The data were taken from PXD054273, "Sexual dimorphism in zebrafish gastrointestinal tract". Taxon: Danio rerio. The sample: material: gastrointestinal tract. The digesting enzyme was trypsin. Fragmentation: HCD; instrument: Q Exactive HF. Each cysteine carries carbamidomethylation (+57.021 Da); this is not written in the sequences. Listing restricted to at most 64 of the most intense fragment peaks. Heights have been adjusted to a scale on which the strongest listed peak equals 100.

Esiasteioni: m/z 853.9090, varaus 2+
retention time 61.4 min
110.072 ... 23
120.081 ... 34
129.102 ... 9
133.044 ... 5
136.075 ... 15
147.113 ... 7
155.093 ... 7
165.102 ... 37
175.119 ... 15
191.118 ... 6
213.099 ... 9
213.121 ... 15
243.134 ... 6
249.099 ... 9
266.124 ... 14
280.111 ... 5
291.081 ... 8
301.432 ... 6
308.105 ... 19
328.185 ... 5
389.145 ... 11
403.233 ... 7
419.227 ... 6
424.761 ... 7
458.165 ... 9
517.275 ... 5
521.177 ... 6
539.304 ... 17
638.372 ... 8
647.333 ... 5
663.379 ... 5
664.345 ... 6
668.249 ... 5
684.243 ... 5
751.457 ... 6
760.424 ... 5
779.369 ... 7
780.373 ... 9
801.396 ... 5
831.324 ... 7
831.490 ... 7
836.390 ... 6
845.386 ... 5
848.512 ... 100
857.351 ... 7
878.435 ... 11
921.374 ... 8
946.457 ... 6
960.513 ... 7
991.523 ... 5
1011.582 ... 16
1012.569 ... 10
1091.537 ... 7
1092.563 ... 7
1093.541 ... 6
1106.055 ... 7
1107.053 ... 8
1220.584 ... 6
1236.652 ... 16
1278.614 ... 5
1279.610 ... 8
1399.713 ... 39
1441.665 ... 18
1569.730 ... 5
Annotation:
110.072 immonium H
120.081 immonium F
136.075 immonium Y
175.119 y1
249.099 b2-NH3
266.124 b2
517.275 y4
845.386 parent-NH3++
1093.541 y9
1278.614 y11
1441.665 y12
1569.730 y13
First choice: HQYNAFNAMLENVR [0.90]
Modified residues: none; Elemental formula: C74H111N23O22S; Theoretical neutral mass: 1705.7995 Da; Matched intensity: 22%; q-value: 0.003; Protein's organism: Danio rerio; Stretches of unproven order: N4-A5, F6-L10, E11-V13